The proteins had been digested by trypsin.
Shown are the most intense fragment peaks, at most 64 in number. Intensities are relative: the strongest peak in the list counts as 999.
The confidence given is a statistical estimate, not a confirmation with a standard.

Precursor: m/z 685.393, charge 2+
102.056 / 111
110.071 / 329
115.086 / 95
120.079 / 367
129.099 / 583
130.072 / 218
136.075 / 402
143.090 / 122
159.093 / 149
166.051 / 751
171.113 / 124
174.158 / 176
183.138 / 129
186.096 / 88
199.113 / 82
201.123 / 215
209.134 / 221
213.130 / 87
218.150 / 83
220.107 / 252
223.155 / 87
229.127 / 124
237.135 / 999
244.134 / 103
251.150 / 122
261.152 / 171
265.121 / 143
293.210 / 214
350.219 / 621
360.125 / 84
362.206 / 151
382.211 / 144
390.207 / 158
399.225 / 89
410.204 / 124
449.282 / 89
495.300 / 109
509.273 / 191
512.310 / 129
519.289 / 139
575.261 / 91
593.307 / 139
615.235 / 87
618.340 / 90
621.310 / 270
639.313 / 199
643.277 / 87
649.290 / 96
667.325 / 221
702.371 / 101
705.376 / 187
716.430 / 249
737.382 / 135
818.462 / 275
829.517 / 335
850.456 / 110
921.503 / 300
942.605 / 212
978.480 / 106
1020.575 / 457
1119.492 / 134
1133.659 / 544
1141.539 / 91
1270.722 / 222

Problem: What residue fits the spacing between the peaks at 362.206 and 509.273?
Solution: The spacing comes out at 147.067. That corresponds to phenylalanine (F), residue mass 147.068.

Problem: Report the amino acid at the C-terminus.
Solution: Lysine (K)

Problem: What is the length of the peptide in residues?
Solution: 12 amino acid residues.

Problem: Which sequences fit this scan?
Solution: VHLVAIDIFTNK - 0.99

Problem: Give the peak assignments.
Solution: 110.07 is H immonium | 120.08 is F immonium | 237.14 is b2 | 244.13 is y2-NH3 | 261.15 is y2 | 350.22 is b3 | 362.21 is y3 | 399.23 is VAID internal | 449.28 is b4 | 509.27 is y4 | 737.38 is y6 | 850.46 is y7 | 921.50 is y8 | 1020.58 is y9 | 1133.66 is y10 | 1270.72 is y11

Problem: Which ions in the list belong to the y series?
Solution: y2, y3, y4, y6, y7, y8, y9, y10 and y11.

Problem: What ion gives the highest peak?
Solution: m/z 237.135 is identified as b2, representing the first 2 residues (VH), charge 1+.